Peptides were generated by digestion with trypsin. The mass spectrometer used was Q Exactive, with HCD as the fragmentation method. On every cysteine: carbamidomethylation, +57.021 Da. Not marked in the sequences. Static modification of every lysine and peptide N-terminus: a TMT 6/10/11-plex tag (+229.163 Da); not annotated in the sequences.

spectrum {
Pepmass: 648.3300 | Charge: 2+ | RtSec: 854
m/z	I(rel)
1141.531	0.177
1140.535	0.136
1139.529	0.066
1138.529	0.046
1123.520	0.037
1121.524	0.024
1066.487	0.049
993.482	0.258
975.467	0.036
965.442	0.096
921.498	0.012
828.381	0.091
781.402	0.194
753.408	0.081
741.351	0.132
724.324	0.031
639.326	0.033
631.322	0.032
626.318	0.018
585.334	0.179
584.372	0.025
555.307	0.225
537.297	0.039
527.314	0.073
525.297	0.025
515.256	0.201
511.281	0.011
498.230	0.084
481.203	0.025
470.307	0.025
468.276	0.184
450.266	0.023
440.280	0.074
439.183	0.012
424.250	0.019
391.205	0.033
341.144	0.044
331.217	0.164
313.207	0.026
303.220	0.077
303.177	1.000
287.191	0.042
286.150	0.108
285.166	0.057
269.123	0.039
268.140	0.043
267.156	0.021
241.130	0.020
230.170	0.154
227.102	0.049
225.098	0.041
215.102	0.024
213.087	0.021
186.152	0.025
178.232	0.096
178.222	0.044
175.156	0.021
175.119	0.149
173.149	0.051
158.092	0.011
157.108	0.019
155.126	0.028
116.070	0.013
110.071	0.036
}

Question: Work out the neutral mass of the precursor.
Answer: The value is 1294.645 Da, the product of (m/z − 1.00728) and 2.

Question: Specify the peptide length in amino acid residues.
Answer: The peptide has 9 residues.

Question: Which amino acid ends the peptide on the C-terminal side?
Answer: That is arginine (R).

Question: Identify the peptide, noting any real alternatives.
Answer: THSPEPDQR [99%]

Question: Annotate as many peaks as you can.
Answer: 175.119 (y1); 303.177 (y2); 515.256 (y4); 741.351 (y6); 828.381 (y7); 965.442 (y8); 331.217 (b1); 468.276 (b2); 555.307 (b3); 781.402 (b5); 391.205 (b5++); 993.482 (b7); 157.108 (y1-H2O); 158.092 (y1-NH3); 285.166 (y2-H2O); 286.150 (y2-NH3); 498.230 (y4-NH3); 724.324 (y6-NH3); 450.266 (b2-H2O); 537.297 (b3-H2O); 975.467 (b7-H2O); 303.220 (a1); 440.280 (a2); 527.314 (a3); 753.408 (a5); 639.326 (p-H2O++); 213.087 (int(PD)); 225.098 (int(HS)); 227.102 (int(PE)); 341.144 (int(PDQ)); 439.183 (int(PEPD)); 110.071 (immonium H); 230.170 (intact tag)

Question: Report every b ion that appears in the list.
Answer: b1, b2, b3, b5 and b7.

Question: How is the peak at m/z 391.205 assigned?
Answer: The signal at m/z 391.205 is annotated b5++: the first 5 residues (THSPE), charge 2+.